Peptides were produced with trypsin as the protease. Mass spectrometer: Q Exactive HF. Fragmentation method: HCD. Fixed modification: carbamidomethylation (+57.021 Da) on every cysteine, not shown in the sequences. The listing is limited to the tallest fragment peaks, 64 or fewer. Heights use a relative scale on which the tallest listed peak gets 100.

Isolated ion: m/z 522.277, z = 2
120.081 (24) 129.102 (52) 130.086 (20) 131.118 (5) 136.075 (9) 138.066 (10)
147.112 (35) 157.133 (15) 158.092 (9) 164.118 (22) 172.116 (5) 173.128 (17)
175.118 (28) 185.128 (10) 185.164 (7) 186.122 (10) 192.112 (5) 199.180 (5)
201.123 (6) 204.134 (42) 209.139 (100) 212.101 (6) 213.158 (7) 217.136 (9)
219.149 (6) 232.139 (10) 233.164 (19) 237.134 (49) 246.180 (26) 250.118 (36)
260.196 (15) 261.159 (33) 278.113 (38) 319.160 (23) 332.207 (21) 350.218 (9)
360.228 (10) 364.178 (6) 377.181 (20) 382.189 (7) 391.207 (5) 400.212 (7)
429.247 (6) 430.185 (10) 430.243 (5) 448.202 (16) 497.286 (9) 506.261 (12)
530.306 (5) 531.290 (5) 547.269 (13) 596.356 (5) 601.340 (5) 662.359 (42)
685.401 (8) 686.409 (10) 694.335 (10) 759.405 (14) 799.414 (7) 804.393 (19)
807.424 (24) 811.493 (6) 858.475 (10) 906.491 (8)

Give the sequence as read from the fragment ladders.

The precursor m/z of 522.277 at charge 2+ translates to a neutral mass of 1042.539 Da.

y series read C-terminus first; origin at water plus a proton (19.018):
y1 147.112: +128.094 = K
y2 204.134: +57.022 = G
y3 319.160: +115.026 = D
y4 448.202: +129.042 = E
y5 547.269: +99.067 = V
y6 694.335: +147.066 = F
y7 807.424: +113.089 = L/I
y8 906.491: +99.067 = V
From: last y ion; to: whole peptide (MH+); difference: 137.06 = H

For the b series, read from the N-terminus and start from a proton (1.007):
b2 237.134: +236.127 = a gap consistent with H + V
b3 350.218: +113.084 = L/I
b4 497.286: +147.068 = F
b5 596.356: +99.070 = V

Match: HVLFVEDGK, calculated mass 1042.545 Da. The masses do not tell L from I, so that choice is not read from the ladders.

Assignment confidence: 99%
Fragment assignments: {"y1": 147.11, "y2": 204.13, "y3": 319.16, "y4": 448.20, "y5": 547.27, "y6": 694.34, "y7": 807.42, "y8": 906.49, "b2": 237.13, "b3": 350.22, "b4": 497.29, "b5": 596.36, "y1-H2O": 129.10, "y1-NH3": 130.09, "y2-H2O": 186.12, "b3-H2O": 332.21, "a2": 209.14, "internal-VLF": 360.23, "imm(F)": 120.08}